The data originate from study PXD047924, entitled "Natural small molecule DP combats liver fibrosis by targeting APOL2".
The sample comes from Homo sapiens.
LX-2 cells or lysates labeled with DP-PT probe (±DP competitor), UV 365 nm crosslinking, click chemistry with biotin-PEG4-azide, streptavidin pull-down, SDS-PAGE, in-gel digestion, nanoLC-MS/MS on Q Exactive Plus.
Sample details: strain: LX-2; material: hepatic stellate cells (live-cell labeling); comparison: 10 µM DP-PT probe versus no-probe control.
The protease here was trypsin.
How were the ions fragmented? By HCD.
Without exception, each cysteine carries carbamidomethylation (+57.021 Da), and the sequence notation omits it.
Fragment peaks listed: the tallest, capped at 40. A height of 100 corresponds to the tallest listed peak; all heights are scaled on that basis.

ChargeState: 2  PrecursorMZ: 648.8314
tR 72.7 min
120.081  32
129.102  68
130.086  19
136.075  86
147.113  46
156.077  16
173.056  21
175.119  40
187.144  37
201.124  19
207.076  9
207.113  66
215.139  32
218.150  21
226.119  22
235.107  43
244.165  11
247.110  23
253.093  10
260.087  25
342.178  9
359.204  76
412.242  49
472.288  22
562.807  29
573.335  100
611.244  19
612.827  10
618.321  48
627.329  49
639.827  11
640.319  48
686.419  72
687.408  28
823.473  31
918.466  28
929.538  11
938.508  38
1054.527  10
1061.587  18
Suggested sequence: [+43.0058]-ESVDHLTIPSR
Reliability: 90%
Mods: carbamylation on the N-terminus | Molecular formula: C54H89N17O20 | Error: +1.0 ppm | Bond coverage: 9 of 10 | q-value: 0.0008 | Protein match: Isoleucine--tRNA ligase, cytoplasmic (IARS1, P41252) | Species: Homo sapiens
Peaks accounted for:
- 173.056: b1
- 175.119: y1
- 187.144: LT-28 internal
- 215.139: LT internal
- 253.093: DH internal
- 260.087: b2
- 342.178: y3-17
- 359.204: y3
- 412.242: y7(2+)
- 472.288: y4
- 562.807: y10(2+)
- 573.335: y5
- 611.244: b5
- 639.827: p-18(2+)
- 640.319: p-17(2+)
- 686.419: y6
- 823.473: y7
- 938.508: y8